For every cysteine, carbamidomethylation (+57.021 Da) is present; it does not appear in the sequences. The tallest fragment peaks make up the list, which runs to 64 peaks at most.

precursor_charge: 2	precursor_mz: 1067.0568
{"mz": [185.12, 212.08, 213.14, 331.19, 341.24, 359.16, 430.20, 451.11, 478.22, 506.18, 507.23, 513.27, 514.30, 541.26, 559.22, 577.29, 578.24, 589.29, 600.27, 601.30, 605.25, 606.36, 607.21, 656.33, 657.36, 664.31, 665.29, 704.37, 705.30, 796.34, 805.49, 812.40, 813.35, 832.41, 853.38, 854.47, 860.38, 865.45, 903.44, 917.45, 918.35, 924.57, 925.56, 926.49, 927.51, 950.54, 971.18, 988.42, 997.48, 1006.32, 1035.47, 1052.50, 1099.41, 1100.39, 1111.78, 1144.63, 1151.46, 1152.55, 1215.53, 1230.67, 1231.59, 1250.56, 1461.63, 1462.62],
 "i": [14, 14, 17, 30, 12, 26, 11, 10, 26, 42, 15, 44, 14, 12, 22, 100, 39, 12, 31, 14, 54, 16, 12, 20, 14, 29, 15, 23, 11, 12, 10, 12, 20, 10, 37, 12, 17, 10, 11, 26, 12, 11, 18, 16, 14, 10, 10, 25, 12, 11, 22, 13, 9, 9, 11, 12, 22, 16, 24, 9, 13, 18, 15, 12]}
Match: VLTPGGFFVVQAGPVSPGEM[Oxidation]K (firm)
Elemental formula: C98H153N23O28S; Calculated monoisotopic mass: 2132.0976 Da; Mass error: +0.7 ppm; Share of listed intensity explained: 30%; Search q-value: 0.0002; Protein: Polyamine aminopropyltransferase (speE, Q117N7); Protein's organism: Trichodesmium erythraeum; Neutral mass: 2132.099 Da
Identified fragments: 185.12 a2 | 213.14 b2 | 559.22 y5-H2O or y11 2+ | 577.29 y5 | 578.24 y5 iso1 | 664.31 y6 | 665.29 y6 iso1 | 860.38 y8 | 917.45 y9 | 918.35 y9 iso1 | 988.42 y10 | 1215.53 y12 | 1461.63 y14 | 1462.62 y14 iso1

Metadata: Species of origin: Trichodesmium erythraeum IMS101. The sample: strain: IMS101. The digest was prepared with trypsin. Spectra were acquired on Orbitrap Fusion. Fragment tolerance: 0.5 m/z.